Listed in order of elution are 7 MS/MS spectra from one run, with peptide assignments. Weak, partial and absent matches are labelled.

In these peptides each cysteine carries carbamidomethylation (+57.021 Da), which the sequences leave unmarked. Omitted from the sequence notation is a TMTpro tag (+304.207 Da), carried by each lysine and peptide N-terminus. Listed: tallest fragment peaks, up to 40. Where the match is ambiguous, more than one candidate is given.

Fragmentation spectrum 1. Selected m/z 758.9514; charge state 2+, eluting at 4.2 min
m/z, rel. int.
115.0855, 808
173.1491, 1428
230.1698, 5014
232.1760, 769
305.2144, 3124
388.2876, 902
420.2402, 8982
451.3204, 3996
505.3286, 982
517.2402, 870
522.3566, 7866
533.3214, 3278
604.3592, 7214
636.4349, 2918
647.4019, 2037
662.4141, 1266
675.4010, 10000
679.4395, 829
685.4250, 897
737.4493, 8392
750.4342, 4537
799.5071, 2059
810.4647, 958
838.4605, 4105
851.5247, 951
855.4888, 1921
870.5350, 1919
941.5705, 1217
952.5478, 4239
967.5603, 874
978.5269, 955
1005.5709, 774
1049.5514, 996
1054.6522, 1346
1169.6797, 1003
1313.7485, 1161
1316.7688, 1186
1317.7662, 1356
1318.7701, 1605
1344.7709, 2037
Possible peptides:
1) DIAAYR[+0.9840]AK [high, 90%]
Modified residues: citrullination on R6 | Theoretical neutral mass: 1515.8906 Da | Cleavages seen: 7 of 7 | Observed mass: 1515.888 Da
Assigned peaks:
675.4010,b4
420.2402,b1
522.3566,y2
604.3592,b3
750.4342,p-NH3++
838.4605,b5
451.3204,y1
533.3214,b2
305.2144,whole tag
647.4019,a4
662.4141,y3-NH3
1049.5514,b7-NH3
505.3286,a2
810.4647,a5
978.5269,b6-NH3
967.5603,y6-NH3
679.4395,y3

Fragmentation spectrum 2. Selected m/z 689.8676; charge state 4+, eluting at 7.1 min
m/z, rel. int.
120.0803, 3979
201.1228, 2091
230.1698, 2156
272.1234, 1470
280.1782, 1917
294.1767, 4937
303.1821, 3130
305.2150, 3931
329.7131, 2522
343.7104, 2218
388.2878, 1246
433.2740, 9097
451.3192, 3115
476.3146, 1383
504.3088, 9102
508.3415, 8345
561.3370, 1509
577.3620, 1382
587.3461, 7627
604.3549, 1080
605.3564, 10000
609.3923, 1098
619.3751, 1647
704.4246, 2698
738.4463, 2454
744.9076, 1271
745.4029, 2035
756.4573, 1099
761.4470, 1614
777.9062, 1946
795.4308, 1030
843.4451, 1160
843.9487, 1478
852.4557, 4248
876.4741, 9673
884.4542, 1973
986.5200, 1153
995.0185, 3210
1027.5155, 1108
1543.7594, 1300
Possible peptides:
1) QATVGDINTERP[+15.9949]GMLD[-18.0106]FTGK [low, 60%]
2) QATVGDINTERPGM[+15.9949]LD[-18.0106]FTGK [very low, 20%]
3) anything else [very low, 20%]
The site of the modification is ambiguous.
Observed mass: 2755.441 Da
Assigned peaks for the first candidate:
605.3564,b3
876.4741,b6
504.3088,b2
433.2740,b1
508.3415,y2
587.3461,b3-H2O
120.0803,F immonium
305.2150,whole tag
451.3192,y1
704.4246,b4
738.4463,y4-H2O
201.1228,internal TV
745.4029,b11++
884.4542,y13++
761.4470,b5
272.1234,internal VGD
476.3146,a2
577.3620,a3
756.4573,y4
609.3923,y3

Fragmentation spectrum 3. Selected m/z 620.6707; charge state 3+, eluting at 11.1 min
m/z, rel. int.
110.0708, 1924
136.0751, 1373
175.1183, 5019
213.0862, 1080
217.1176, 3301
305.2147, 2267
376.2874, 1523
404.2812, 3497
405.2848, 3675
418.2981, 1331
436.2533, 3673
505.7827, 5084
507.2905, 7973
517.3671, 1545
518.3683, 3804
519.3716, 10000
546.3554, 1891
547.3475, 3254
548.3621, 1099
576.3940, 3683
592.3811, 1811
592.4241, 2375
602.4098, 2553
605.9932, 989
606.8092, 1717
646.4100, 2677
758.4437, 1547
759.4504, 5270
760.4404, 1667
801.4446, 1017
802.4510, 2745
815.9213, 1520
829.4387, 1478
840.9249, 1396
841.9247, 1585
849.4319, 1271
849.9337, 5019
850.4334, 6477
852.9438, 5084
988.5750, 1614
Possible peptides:
1) ITESDLSQLTASIR, carrying a sodium ion in place of a proton (+21.982 Da) at an undetermined site [very low, 30%]
2) anything else [moderate, 70%]
Observed mass: 1858.990 Da
Assigned peaks:
175.1183,y1
305.2147,whole tag
606.8092,y11++
988.5750,y9
418.2981,b1

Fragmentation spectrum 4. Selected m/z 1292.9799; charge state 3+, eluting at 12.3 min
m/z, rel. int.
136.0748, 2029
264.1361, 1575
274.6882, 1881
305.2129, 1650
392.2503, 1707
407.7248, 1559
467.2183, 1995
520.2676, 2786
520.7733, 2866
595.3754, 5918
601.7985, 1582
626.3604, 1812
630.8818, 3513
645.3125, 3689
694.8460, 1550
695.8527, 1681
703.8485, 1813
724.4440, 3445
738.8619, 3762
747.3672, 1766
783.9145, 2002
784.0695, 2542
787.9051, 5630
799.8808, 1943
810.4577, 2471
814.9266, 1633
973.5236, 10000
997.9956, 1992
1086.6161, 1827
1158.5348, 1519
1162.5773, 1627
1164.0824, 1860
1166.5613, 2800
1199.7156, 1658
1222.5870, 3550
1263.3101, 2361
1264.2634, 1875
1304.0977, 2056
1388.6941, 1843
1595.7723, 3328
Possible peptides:
1) SPHWGSTYSVSVVETDYDQYALLYSQGSK with an M+1 precursor [high, 90%]
Modified residues: only the fixed ones | Theoretical neutral mass: 3874.9187 Da | Cleavages seen: 9 of 28 | From protein: Prostaglandin-H2 D-isomerase (PTGDS, P41222) | Observed mass: 3875.918 Da (M+1 peak)
Assigned peaks:
973.5236,y6
595.3754,y3
787.9051,b12-H2O++
645.3125,b9-H2O++
520.7733,b7-H2O++ isotope
520.2676,b7-H2O++
810.4577,y5
136.0748,Y immonium
1388.6941,b10-H2O
1086.6161,y7
703.8485,b10++
626.3604,b3
747.3672,b11++
392.2503,b1
1199.7156,y8
305.2129,whole tag
601.7985,b8-H2O++
694.8460,b10-H2O++

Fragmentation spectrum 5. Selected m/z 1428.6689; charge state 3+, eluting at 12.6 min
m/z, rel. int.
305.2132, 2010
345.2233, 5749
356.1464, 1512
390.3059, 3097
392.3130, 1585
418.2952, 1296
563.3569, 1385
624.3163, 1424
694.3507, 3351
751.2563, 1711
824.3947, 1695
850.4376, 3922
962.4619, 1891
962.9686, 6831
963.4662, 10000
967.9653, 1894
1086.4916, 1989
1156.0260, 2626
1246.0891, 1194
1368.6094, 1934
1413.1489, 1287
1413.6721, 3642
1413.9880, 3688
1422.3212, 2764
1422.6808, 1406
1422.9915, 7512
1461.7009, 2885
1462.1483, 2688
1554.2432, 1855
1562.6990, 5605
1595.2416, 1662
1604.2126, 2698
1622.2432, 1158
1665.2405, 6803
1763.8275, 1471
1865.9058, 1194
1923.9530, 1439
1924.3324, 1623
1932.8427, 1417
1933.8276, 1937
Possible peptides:
1) LSGNMFSTGSGNTYAYGVMDSGYRPNLSPEEAYDLGR with an M+3 precursor [low, 55%]
2) anything else [low, 45%]
Observed mass: 4282.985 Da (M+3 peak)
Assigned peaks:
963.4662,y17++ 2nd isotope
962.9686,y17++ isotope
345.2233,y3
694.3507,y6
390.3059,a1
305.2132,whole tag
962.4619,y17++
418.2952,b1

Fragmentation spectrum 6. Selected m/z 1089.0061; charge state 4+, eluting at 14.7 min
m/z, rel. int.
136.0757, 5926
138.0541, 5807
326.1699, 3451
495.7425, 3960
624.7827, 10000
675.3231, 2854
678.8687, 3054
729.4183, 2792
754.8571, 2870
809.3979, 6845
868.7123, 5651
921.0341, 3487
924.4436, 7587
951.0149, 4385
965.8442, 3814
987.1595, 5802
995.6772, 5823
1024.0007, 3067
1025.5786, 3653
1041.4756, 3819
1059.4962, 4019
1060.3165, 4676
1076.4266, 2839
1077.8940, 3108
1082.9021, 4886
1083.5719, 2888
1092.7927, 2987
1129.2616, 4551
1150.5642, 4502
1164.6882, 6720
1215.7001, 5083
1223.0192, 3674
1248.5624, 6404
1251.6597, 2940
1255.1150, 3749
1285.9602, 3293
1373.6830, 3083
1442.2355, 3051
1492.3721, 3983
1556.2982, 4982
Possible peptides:
1) TDSSNYSPVEMWNGGCQIVALNFQTPGPEMDVYQGR with an M+1 precursor [low, 55%]
2) anything else [low, 45%]
Observed mass: 4351.995 Da (M+1 peak)
Assigned peaks:
624.7827,y11++
809.3979,b5
1248.5624,y11
136.0757,Y immonium
1059.4962,b7
1041.4756,b7-H2O
326.1699,internal PVE
675.3231,y12++

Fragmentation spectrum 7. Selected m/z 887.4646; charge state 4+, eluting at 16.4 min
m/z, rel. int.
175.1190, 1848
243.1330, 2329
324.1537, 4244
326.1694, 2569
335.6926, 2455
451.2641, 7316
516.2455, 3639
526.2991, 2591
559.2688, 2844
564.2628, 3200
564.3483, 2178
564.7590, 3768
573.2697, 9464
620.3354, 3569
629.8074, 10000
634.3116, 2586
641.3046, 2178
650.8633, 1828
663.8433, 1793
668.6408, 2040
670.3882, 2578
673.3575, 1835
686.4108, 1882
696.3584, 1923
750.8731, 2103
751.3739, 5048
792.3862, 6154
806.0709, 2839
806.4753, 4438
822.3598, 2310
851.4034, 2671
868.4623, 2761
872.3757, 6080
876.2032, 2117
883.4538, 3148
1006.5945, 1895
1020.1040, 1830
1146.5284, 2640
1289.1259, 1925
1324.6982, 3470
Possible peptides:
1) HLDCNSNLLETIPPELAGMESLELLYLR with an M+2 precursor [high, 90%]
Modified residues: only the fixed ones | Theoretical neutral mass: 3543.8278 Da | Cleavages seen: 10 of 27 | From protein: Leucine-rich repeat-containing protein 40 (LRRC40, Q9H9A6) | Observed mass: 3545.829 Da (M+2 peak)
Assigned peaks:
629.8074,b8++
573.2697,b7++
451.2641,y3
792.3862,b11-H2O++
751.3739,b10++ isotope
806.4753,y6
324.1537,internal PPE
564.7590,b7-NH3++
516.2455,b6++
564.2628,b7-H2O++
670.3882,b3
335.6926,b3++
243.1330,internal LE
564.3483,y4
750.8731,b10++
1006.5945,y8
175.1190,y1

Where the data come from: The sample is from Homo sapiens. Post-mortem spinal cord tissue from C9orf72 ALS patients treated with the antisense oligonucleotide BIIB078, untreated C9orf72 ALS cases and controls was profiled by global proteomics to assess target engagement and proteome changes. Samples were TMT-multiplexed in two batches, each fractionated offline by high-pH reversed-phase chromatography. Sample conditions: run type: fraction series; material: spinal cord tissue; extract: high-pH reversed-phase peptide fraction; fraction: 87. enzyme=trypsin. MS/MS on Orbitrap Astral, fragmentation by HCD.